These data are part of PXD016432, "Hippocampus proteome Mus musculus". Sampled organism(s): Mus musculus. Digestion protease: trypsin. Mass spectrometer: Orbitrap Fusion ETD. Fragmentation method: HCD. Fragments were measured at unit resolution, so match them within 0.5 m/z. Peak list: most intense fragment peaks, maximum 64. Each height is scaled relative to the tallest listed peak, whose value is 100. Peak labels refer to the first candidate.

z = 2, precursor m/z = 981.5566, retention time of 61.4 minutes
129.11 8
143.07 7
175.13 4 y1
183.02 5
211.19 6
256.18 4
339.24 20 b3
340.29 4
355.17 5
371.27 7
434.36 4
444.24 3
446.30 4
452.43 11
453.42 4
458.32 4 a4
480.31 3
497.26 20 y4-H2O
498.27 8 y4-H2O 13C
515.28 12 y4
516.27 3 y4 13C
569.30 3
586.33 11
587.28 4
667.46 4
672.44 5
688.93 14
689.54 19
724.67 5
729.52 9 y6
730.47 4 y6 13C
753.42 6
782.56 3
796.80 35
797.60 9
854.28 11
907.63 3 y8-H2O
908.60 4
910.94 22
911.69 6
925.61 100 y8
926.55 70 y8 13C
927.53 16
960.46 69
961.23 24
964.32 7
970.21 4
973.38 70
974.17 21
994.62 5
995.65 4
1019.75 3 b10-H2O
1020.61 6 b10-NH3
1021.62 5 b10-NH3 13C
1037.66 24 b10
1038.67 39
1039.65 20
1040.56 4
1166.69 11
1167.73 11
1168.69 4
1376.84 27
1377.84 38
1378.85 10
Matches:
- QPLFSPGPRGPVLTPSRR (highly likely, 90%)
Modifications: none
Molecular formula: C88H144N28O23
Precursor error: +1.4 ppm
Matched intensity: 33%
Protein: Protein FAM110A (Fam110a, Q8R184)
Position in protein: 74-91
Measured neutral mass: 1961.099 Da